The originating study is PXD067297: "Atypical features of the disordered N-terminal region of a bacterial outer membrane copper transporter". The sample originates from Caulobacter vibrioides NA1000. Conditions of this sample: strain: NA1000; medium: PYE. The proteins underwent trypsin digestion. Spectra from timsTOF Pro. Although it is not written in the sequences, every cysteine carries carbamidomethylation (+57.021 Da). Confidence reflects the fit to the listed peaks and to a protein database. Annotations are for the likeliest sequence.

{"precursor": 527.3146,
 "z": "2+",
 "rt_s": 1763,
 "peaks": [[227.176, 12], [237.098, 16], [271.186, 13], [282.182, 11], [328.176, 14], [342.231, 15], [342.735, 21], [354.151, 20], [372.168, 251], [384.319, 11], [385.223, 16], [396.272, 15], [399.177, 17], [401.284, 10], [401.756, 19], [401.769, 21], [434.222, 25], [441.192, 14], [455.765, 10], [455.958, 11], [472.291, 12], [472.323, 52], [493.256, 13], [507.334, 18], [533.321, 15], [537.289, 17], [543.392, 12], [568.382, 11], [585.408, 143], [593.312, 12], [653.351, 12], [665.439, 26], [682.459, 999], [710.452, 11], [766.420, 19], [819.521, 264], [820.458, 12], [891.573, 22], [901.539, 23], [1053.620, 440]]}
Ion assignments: 227.176 = int(LL), 282.182 = int(PIA), 354.151 = b3-H2O, 372.168 = b3, 401.284 = y3, 401.756 = y7-NH3++, 472.323 = y4, 568.382 = y5-NH3, 585.408 = y5, 653.351 = b6, 665.439 = y6-NH3, 682.459 = y6, 766.420 = b7, 819.521 = y7, 1053.620 = precursor
Sequence: YAHPIALLR, 99%
Theoretical neutral mass: 1052.6131 Da | Intensity explained: 86% | Bonds covered: 6 of 8 | Protein match: Biotin synthesis protein bioC (bioC, A0A0H3C6I4) | Position in protein: 206-214 | Residues the ladder does not order: Y1-A2, L8-R9